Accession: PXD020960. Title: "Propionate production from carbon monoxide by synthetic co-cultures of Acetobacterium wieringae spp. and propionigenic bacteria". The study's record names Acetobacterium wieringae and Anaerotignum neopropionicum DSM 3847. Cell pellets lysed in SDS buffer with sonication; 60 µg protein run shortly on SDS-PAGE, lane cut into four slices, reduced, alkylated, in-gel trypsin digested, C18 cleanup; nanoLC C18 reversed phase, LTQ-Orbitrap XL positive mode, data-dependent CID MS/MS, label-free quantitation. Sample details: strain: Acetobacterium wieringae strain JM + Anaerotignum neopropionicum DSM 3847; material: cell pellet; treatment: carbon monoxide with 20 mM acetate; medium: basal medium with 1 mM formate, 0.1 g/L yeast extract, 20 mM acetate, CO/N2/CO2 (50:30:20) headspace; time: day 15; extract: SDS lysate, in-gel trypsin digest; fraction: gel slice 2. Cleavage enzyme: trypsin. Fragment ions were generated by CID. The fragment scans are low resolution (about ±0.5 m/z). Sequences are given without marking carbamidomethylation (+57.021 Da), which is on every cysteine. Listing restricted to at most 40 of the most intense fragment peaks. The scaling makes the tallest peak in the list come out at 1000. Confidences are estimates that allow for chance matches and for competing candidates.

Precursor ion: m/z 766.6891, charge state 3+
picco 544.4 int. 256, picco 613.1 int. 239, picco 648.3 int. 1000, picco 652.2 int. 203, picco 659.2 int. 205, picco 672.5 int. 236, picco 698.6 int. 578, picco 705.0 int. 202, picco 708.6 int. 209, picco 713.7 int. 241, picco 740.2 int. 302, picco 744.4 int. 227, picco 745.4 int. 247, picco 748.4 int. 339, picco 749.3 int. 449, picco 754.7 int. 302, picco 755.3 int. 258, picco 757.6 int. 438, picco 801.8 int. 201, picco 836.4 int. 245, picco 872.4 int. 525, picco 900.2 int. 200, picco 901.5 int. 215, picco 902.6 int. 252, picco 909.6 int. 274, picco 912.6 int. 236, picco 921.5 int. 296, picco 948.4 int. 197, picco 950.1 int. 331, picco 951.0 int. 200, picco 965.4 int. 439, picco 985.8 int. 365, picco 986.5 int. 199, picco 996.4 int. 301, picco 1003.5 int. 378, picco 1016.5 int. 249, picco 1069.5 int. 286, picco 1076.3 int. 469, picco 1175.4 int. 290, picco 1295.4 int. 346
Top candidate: IFSNDELYNQAMAEQSFYK
Certainty: fairly confident
Molecular formula: C103H148N24O34S
Calculated mass: 2297.0310 Da
Matched intensity: 42%
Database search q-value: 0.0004
Order not shown by the fragments: I1-Y8, N9-Q10, F17-Y18
Peak identities:
544.4,y(4)
613.1,b(10)^2
648.3,b(11)^2
659.2,y(11)^2
672.5,y(5)
705.0,b(12)-H2O^2
713.7,b(12)^2
749.3,b(13)^2
872.4,y(7)
912.6,b(16)-H2O^2
921.5,b(16)^2
965.4,b(8)-NH3
1003.5,y(8)
1076.3,b(18)^2